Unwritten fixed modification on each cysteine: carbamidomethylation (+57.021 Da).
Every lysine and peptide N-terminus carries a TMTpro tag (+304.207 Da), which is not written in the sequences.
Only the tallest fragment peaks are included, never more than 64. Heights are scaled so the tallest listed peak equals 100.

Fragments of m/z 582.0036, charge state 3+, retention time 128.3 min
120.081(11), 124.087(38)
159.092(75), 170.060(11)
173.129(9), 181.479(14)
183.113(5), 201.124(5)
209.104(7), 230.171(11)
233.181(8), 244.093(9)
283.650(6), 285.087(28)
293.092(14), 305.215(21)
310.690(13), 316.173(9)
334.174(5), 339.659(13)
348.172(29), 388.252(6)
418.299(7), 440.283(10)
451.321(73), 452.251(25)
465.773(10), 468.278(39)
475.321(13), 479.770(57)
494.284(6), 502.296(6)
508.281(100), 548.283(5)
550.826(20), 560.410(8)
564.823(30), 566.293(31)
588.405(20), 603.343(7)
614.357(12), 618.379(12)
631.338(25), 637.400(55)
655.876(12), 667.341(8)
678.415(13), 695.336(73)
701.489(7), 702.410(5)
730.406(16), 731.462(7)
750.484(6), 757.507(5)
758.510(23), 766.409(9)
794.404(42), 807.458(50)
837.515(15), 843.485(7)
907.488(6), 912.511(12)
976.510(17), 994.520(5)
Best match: M(ox)NEVISLWK 0.99
Cleavages seen: 8 of 8
Neutral mass: 1742.989 Da
Order taken from the database: none
Annotated peaks:
| m/z | ion |
|---|---|
| 159.092 | imm(W) |
| 305.215 | intact tag |
| 310.690 | y2-NH3 2+ |
| 451.321 | y1 |
| 452.251 | b1 |
| 502.296 | b2-CH4SO |
| 548.283 | b2-H2O |
| 566.293 | b2 |
| 631.338 | b3-CH4SO |
| 637.400 | y2 |
| 667.341 | a3 |
| 695.336 | b3 |
| 730.406 | b4-CH4SO |
| 750.484 | y3 |
| 766.409 | a4 |
| 794.404 | b4 |
| 837.515 | y4 |
| 843.485 | b5-CH4SO |
| 907.488 | b5 |
| 976.510 | b6-H2O |
| 994.520 | b6 |

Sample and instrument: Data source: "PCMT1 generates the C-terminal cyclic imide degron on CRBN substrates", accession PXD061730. The study covers Homo sapiens and Mus musculus. Sample details: run type: fraction series; material: hippocampus; tmt channels: wild type and Crbn knockout mice (4 each); fraction: 7. The digest was prepared with trypsin. MS instrument: Orbitrap Eclipse | fragmentation: HCD.